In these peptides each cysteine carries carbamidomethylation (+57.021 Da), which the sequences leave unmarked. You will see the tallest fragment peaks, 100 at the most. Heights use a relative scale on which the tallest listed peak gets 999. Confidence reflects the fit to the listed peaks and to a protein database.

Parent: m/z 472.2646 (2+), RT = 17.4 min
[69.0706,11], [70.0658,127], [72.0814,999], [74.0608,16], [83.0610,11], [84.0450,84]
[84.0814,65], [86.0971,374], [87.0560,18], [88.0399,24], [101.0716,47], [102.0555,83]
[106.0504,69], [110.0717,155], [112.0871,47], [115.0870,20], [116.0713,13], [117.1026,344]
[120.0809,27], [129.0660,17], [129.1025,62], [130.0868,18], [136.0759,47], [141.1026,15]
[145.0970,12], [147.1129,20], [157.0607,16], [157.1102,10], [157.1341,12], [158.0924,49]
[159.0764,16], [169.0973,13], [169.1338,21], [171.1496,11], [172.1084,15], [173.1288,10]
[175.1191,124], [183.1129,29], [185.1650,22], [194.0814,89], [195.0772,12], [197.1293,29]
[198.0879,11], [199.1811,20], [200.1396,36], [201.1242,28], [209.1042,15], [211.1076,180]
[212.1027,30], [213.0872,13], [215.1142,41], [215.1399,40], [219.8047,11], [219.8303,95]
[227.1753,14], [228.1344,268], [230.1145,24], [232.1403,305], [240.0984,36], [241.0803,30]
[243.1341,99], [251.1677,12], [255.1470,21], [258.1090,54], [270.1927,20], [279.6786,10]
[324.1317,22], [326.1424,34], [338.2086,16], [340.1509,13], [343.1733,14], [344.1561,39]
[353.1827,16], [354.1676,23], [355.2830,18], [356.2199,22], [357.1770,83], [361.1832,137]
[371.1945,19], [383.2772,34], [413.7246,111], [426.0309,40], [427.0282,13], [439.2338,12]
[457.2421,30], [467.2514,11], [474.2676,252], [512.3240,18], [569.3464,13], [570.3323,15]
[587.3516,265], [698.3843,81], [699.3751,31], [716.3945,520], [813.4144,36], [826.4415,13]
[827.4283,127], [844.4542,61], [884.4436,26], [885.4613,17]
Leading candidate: INT(fo)INNVK
P(correct): 0.80
Lower-ranked matches: VQEVAELR (confidence 0.05); something unlisted (confidence 0.15)
More than one peptide fits the precursor and some of the fragments.
Interpreted peaks for the leading candidate:
m/z 147.1129: y1 +K
m/z 474.2676: y4 +NNV
m/z 587.3516: y5 +I
m/z 716.3945: y6 +T(fo)
m/z 228.1344: b2 +IN
m/z 357.1770: b3 +T(fo)
m/z 129.1025: y1-18
m/z 130.0868: y1-17
m/z 457.2421: y4-17
m/z 698.3843: y6-18
m/z 813.4144: y7-17
m/z 211.1076: b2-17
m/z 340.1509: b3-17
m/z 200.1396: a2
m/z 215.1399: T(fo)I-28 internal
m/z 243.1341: T(fo)I internal
m/z 72.0814: imm. V
m/z 84.0814: imm. K-17
m/z 86.0971: imm. L/I
m/z 87.0560: imm. N

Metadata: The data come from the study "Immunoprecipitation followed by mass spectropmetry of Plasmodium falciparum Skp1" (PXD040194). The sample was obtained from Plasmodium falciparum 3D7. Proteolysis was carried out with trypsin. Run on Q Exactive HF, fragmented with HCD.